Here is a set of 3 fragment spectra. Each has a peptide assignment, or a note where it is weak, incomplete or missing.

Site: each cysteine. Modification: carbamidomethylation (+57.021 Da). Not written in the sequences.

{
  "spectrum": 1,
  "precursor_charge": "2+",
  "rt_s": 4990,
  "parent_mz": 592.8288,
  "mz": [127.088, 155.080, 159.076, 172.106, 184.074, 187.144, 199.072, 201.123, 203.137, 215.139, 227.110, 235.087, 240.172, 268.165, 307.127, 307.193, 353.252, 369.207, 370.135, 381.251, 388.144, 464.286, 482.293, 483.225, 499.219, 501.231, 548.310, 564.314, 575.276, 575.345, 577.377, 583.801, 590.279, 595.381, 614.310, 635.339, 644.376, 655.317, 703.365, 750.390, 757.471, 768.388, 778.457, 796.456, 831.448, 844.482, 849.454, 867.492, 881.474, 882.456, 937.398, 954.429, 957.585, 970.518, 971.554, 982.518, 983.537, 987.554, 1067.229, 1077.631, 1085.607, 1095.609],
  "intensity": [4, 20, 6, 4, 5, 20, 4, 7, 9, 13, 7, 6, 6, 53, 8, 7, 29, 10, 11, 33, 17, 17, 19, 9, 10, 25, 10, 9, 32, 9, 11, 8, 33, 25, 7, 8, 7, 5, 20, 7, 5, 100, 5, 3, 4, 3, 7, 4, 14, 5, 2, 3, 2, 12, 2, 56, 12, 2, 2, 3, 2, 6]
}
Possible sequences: {"TLPGLIGGSADLA": "99%"}
Order taken from the database: T1-L2, P3-G4, G7-S9
Fragment annotation:
* 982.518 = b11
* 268.165 = int. LPG
* 590.279 = y7
* 381.251 = int. LPGL
* 595.381 = b6
* 187.144 = a2
* 703.365 = y8
* 482.293 = b5
* 464.286 = b5-H2O
* 215.139 = b2
* 970.518 = y11
* 577.377 = b6-H2O
* 369.207 = b4
* 203.137 = y2
* 1095.609 = b12
* 778.457 = b9-H2O
* 867.492 = b10
* 796.456 = b9

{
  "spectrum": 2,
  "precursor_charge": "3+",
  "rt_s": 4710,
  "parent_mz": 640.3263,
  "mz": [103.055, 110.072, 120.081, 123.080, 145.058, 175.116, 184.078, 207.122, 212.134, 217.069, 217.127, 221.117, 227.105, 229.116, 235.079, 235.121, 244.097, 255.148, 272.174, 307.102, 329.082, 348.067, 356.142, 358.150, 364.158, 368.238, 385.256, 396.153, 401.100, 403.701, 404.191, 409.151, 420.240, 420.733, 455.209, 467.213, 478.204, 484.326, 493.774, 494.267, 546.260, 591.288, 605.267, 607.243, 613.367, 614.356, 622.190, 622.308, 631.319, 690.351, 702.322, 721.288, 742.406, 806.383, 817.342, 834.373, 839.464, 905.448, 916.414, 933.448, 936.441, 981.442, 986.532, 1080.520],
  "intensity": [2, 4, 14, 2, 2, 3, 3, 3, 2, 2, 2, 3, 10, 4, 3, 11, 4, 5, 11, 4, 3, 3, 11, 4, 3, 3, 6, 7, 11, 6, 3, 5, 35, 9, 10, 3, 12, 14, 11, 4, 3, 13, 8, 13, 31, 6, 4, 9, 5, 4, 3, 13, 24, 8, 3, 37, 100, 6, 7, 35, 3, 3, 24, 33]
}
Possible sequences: {"DQPHENLVFPEEVLPR": "99%"}
Order taken from the database: D1-Q2, P3-H4
Fragment annotation:
* 839.464 = y7
* 834.373 = b7
* 933.448 = b8
* 420.240 = y7^2
* 1080.520 = b9
* 613.367 = y5
* 742.406 = y6
* 986.532 = y8
* 484.326 = y4
* 120.081 = immonium F
* 721.288 = b6
* 591.288 = int. PHENL
* 607.243 = b5
* 478.204 = b4
* 235.121 = int. PH
* 272.174 = y2
* 493.774 = y8^2
* 227.105 = int. PE
* 806.383 = a7
* 916.414 = b8-NH3
* 385.256 = y3
* 905.448 = a8
* 255.148 = y2-NH3
* 110.072 = immonium H
* 244.097 = b2
* 175.116 = y1
* 817.342 = b7-NH3

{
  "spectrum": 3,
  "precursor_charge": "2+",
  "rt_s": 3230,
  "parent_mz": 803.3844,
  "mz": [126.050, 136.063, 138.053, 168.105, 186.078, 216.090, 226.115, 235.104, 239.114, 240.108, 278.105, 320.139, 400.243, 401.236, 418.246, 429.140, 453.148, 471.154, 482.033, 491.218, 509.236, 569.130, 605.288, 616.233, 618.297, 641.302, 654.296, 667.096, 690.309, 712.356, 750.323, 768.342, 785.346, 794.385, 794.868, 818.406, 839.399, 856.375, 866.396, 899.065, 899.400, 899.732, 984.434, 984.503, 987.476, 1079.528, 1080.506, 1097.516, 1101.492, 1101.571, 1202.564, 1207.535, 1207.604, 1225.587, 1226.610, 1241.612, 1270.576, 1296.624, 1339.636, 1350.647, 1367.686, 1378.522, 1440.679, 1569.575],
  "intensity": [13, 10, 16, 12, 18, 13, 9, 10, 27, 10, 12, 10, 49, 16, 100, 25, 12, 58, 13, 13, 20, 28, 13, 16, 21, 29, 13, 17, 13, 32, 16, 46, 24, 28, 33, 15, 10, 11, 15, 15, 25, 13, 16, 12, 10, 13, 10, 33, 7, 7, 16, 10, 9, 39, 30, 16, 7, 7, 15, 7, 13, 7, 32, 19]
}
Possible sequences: {"HTPGTFTNQLQNTF": "60%"}
Fragment annotation:
* 1225.587 = b11
* 794.868 = prec-NH3^2
* 1097.516 = b10
* 1440.679 = b13
* 641.302 = b6
* 794.385 = prec-H2O^2
* 239.114 = b2
* 509.236 = y4
* 1339.636 = b12
* 1367.686 = y12
* 491.218 = y4-H2O
* 605.288 = y5-NH3
* 1079.528 = b10-H2O
* 1080.506 = b10-NH3
* 1207.604 = b11-H2O
* 1350.647 = y12-NH3

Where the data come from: Proteins were digested with trypsin. Instrument for these spectra: TripleTOF 5600.